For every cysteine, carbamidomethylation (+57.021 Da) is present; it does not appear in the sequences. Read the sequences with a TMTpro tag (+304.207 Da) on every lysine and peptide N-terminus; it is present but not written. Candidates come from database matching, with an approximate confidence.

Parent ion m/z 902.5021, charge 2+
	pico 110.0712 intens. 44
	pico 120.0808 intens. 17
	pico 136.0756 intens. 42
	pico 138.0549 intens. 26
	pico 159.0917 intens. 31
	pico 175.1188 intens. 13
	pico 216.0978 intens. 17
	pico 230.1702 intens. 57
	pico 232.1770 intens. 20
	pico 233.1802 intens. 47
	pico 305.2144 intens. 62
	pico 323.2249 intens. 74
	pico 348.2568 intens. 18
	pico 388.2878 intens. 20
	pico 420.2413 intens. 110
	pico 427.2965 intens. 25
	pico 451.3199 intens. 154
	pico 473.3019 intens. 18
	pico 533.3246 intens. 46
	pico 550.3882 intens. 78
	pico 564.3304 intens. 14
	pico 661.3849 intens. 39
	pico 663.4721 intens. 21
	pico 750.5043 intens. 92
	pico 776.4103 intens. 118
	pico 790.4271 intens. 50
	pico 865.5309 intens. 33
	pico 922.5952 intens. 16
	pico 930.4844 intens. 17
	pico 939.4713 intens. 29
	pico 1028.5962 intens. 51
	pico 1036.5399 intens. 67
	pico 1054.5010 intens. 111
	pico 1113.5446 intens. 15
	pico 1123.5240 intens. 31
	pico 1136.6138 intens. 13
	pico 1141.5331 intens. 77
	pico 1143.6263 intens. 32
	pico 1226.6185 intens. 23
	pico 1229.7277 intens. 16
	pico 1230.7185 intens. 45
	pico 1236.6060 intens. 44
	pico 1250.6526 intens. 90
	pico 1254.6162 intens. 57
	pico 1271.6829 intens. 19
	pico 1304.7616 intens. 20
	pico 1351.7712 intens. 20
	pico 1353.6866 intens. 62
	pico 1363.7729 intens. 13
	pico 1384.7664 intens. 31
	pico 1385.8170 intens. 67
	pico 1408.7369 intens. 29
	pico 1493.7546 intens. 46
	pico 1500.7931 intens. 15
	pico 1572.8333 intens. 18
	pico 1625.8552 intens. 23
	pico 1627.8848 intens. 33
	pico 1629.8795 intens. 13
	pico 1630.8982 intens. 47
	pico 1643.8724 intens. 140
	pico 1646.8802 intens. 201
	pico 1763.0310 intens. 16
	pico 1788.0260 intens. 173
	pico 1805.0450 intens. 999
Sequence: DIQDYDSIVK (0.99)
Modified residues: only the fixed ones
Chemical formula: C68[13C]14H132N14[15N]4O26
Share of listed intensity explained: 34%
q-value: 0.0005
Observed mass: 1802.990 Da
Order not shown by the fragments: none
Fragment annotation:
imm Y 136.0756
cleaved tag 305.2144
b1 420.2413
y1 451.3199
b2 533.3246
y2 550.3882
b3 661.3849
y3 663.4721
y4 750.5043
b4 776.4103
y5 865.5309
b5 939.4713
y6 1028.5962
b6 1054.5010
a7 1113.5446
b7-H2O 1123.5240
b7 1141.5331
y7 1143.6263
a8 1226.6185
b8-H2O 1236.6060
b8 1254.6162
y8 1271.6829
b9 1353.6866
y9 1384.7664

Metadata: The sample derives from Rattus norvegicus. Sample details: material: hippocampus; time: aged (70 weeks old at start); tmt mix: ethanol gavage and water gavage rats; fraction: 19. Protease for the digest: trypsin. Mass spectrometer used: Q Exactive HF.